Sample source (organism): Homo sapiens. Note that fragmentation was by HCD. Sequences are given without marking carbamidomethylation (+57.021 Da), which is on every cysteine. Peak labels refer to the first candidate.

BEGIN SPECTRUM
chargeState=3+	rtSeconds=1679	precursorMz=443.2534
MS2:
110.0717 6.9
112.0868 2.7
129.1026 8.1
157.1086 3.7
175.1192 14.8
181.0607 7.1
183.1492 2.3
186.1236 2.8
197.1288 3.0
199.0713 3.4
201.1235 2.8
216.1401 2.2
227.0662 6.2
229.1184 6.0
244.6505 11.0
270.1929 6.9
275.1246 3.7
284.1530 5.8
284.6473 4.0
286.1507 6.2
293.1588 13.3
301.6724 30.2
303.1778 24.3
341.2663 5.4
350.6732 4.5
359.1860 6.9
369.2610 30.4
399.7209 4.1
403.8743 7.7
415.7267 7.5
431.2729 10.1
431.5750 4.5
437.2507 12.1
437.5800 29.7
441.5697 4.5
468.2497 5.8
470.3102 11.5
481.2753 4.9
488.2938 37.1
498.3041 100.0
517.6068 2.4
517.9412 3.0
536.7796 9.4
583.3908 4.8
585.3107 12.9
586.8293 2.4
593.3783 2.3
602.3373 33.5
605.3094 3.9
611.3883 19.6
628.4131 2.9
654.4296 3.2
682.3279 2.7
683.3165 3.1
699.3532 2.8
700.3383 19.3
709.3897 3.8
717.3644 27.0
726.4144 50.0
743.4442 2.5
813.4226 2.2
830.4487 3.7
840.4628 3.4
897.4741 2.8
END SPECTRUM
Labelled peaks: 175.1192 y1+, 303.1778 y2+, 431.2729 y3+, 216.1401 y3++, 488.2938 y4+, 244.6505 y4++, 602.3373 y5+, 301.6724 y5++, 717.3644 y6+, 359.1860 y6++, 830.4487 y7+, 415.7267 y7++, 270.1929 b2+, 369.2610 b3+, 498.3041 b4+, 611.3883 b5+, 726.4144 b6+, 840.4628 b7+, 897.4741 b8+, 157.1086 y1-H2O+, 286.1507 y2-NH3+, 585.3107 y5-NH3+, 293.1588 y5-NH3++, 699.3532 y6-H2O+, 700.3383 y6-NH3+, 350.6732 y6-NH3++, 813.4226 y7-NH3+, 481.2753 b4-NH3+, 593.3783 b5-H2O+, 709.3897 b6-NH3+, 341.2663 a3+, 470.3102 a4+, 583.3908 a5+, 437.2507 prec-H2O+++, 437.5800 prec-NH3+++, 186.1236 int(GK), 201.1235 int(VE-CO), 229.1184 int(VE), 112.0868 immonium R-NH3
Peptide matches: {"RLVEIDNGKQR": "99%"}
Mods: none
Explained intensity: 84%
Neutral mass: 1326.738 Da
Residues whose order the peaks leave open: R1-L2